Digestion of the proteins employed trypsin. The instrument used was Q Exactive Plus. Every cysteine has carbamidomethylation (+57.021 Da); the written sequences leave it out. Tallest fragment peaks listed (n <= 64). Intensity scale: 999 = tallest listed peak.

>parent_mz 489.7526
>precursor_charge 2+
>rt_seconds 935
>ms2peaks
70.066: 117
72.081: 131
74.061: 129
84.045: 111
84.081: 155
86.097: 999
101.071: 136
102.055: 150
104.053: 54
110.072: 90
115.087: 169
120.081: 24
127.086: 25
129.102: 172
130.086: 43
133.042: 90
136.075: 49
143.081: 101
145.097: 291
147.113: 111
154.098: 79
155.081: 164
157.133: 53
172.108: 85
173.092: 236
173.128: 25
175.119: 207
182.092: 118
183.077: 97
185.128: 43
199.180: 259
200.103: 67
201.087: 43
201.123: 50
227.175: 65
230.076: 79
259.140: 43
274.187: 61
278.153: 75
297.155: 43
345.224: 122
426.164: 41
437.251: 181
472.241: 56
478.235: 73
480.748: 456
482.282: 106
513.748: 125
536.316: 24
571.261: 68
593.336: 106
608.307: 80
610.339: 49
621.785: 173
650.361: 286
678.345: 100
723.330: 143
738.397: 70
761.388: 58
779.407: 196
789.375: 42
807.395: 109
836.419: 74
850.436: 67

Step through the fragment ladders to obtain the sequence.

The precursor is at m/z 489.7526, its charge is 2+, and its neutral mass is 977.491 Da.

y ladder from the C-terminus, baseline water + proton = 19.018:
y1 175.119: +156.101 = R
y2 274.187: +99.068 = V
y3 437.251: +163.064 = Y
y4 536.316: +99.065 = V
y5 593.336: +57.020 = G
y6 650.361: +57.025 = G
y7 779.407: +129.046 = E
y8 850.436: +71.029 = A
Difference between MH+ and the last y ion: 128.06 = Q

The peptide comes out as QAEGGVYVR, calculated mass 977.493 Da.

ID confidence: 0.99
What each peak is:
prec-H2O^2: 480.75
y6: 650.36
y1: 175.12
y7: 779.41
y3: 437.25
immonium E: 102.06
a1: 101.07
immonium V: 72.08
b2-H2O: 182.09
immonium E-H2O: 84.05
y5: 593.34
b2-NH3: 183.08
a2: 172.11
y8: 850.44
b2: 200.10
y2: 274.19
y7-H2O: 761.39
immonium Y: 136.08
b5-NH3: 426.16
y4: 536.32